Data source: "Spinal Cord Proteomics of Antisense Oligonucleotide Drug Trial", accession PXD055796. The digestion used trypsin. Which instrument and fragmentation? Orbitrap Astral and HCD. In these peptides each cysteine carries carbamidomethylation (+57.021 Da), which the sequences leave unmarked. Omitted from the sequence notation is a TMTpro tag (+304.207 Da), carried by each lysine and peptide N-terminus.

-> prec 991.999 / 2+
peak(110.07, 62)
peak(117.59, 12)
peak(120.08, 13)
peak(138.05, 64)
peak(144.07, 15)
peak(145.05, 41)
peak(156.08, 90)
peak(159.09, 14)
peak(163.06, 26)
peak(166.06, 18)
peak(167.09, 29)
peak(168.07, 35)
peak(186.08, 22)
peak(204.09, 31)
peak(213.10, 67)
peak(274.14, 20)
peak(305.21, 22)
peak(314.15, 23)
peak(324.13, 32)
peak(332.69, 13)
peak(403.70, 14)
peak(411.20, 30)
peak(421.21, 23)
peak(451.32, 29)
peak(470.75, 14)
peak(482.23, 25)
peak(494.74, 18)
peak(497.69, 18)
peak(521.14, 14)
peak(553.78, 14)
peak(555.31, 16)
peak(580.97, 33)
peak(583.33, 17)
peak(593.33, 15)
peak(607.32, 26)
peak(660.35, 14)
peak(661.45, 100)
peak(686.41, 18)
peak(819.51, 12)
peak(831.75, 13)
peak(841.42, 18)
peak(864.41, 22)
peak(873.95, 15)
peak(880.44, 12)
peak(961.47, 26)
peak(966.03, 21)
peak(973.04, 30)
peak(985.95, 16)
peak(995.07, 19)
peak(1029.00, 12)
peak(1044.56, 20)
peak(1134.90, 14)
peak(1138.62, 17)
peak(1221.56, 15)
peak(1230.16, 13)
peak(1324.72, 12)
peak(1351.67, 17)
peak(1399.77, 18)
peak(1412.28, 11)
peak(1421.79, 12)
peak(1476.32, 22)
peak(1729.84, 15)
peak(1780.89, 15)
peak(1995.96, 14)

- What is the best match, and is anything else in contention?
  1) GMNFSVVVFDTAPTGH - 99%

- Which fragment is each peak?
  * 110.07 = imm. H
* 120.08 = imm. F
* 156.08 = y1
* 213.10 = y2
* 305.21 = tag ion
* 314.15 = y3
* 482.23 = y5
* 607.32 = b3
* 841.42 = b5
* 1138.62 = b8

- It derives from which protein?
  ATPase GET3 (GET3, O43681), residues 157 to 172.